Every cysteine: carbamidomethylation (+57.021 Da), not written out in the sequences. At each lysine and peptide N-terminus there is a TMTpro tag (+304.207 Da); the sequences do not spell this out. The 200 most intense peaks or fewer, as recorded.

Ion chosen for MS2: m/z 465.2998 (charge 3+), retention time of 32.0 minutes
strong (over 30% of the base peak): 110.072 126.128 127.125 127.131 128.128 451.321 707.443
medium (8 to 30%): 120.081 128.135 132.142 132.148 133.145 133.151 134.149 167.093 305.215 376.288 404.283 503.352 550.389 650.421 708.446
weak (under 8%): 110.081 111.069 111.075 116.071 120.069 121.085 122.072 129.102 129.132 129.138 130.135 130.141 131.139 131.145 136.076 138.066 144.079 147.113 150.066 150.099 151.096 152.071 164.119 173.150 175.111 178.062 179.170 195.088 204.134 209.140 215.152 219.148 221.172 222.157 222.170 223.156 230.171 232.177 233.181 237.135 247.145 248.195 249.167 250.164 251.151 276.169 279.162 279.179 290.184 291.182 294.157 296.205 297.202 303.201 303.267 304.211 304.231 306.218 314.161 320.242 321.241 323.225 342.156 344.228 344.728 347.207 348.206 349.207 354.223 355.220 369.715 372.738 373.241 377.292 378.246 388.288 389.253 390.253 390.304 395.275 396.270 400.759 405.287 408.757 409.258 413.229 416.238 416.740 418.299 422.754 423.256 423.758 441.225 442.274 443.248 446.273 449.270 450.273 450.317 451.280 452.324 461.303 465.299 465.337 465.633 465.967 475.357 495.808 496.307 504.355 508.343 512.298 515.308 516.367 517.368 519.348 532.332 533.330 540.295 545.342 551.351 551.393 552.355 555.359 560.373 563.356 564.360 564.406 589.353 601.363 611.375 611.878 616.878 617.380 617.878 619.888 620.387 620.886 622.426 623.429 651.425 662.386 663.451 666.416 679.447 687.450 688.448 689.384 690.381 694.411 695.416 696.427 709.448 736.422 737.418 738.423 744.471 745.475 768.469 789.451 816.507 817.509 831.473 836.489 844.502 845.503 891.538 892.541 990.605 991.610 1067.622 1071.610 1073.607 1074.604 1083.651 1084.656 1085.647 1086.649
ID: VVFGHVK
Conf.: 99%
Close rivals: none found
Mods: only the fixed ones; Molecular formula: C54[13C]14H110N12[15N]4O14; Precursor mass error: +2.7 ppm; Share of listed intensity explained: 83%; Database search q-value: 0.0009; Species: Homo sapiens; Termini: one end was not made by the enzyme
Peak assignments: 110.072: immonium H, 111.075: immonium H isotope, 120.081: immonium F, 121.085: immonium F isotope, 126.128: tag reporter, 127.125: tag reporter, 127.131: tag reporter, 128.128: tag reporter, 128.135: tag reporter, 129.132: tag reporter, 129.138: tag reporter, 130.135: tag reporter, 130.141: tag reporter, 131.139: tag reporter, 131.145: tag reporter, 132.142: tag reporter, 132.148: tag reporter, 133.145: tag reporter, 133.151: tag reporter, 134.149: tag reporter, 167.093: int(GH-CO), 195.088: int(GH), 209.140: int(HV-CO), 219.148: int(VF-CO), 237.135: int(HV), 247.145: int(VF), 294.157: int(GHV), 305.215: intact tag, 306.218: intact tag isotope, 342.156: int(FGH), 344.228: y3++, 344.728: y3++ isotope, 372.738: y4++, 373.241: y4++ isotope, 376.288: a1, 377.292: a1 isotope, 404.283: b1, 405.287: b1 isotope, 422.754: b5++, 423.256: b5++ isotope, 423.758: b5++ 2nd isotope, 441.225: int(VFGH), 446.273: y5++, 451.321: y1, 452.324: y1 isotope, 465.299: parent+++, 465.633: parent+++ isotope, 465.967: parent+++ 2nd isotope, 475.357: a2, 495.808: y6++, 496.307: y6++ isotope, 503.352: b2, 504.355: b2 isotope, 550.389: y2, 551.393: y2 isotope, 622.426: a3, 623.429: a3 isotope, 650.421: b3, 651.425: b3 isotope, 679.447: a4, 687.450: y3, 688.448: y3 isotope, 707.443: b4, 708.446: b4 isotope, 709.448: b4 2nd isotope, 744.471: y4, 745.475: y4 isotope, 816.507: a5, 817.509: a5 isotope, 844.502: b5, 845.503: b5 isotope, 891.538: y5, 892.541: y5 isotope, 990.605: y6, 991.610: y6 isotope

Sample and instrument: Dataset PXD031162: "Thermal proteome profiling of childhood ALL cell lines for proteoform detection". Organism(s): Homo sapiens. Sample details: material: cells; health: childhood B cell precursor acute lymphoblastic leukemia; extract: soluble protein after heat treatment; fraction: 57. The digesting enzyme was trypsin. The mass spectrometer used was Q Exactive HF, with HCD as the fragmentation method.